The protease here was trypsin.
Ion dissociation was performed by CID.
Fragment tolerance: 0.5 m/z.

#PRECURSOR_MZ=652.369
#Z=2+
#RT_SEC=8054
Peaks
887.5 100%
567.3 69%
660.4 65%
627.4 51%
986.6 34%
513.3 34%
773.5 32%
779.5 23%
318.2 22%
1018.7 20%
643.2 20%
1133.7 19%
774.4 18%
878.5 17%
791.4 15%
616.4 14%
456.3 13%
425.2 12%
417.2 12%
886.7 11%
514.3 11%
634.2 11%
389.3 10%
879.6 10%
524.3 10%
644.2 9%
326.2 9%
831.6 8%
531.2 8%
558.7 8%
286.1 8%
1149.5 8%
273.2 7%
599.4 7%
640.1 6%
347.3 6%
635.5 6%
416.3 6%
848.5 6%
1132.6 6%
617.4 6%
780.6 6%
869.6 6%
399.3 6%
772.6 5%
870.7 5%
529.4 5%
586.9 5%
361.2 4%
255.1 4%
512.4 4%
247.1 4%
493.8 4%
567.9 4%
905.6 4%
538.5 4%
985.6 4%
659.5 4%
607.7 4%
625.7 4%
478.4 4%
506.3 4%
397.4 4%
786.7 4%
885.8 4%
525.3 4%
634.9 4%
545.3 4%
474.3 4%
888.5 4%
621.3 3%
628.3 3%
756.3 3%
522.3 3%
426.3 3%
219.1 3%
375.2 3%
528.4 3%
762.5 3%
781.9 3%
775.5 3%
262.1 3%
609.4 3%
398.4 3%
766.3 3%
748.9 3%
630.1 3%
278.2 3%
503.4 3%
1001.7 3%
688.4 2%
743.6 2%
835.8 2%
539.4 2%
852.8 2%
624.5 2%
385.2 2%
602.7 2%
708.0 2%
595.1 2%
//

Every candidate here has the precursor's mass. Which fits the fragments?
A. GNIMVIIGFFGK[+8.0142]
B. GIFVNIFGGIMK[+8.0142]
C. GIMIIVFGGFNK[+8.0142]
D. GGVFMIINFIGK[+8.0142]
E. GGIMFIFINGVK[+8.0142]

Answer: B
Series b and y, matched ions: 7 for A, 20 for B, 9 for C, 3 for D and 8 for E.

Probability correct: 99%
Ion assignments:
y2: 286.1
b3: 318.2
a4: 389.3
b4: 417.2
y4: 456.3
a5: 503.4
y5: 513.3
b5: 531.2
y10(2+): 567.3
a6: 616.4
b6-NH3: 627.4
b6-NH3 M+1: 628.3
y6: 660.4
y7: 773.5
b7: 791.4
b8-NH3: 831.6
b8: 848.5
y8: 887.5
b9: 905.6
y9: 986.6
b10: 1018.7
b11-NH3: 1132.6
y10: 1133.7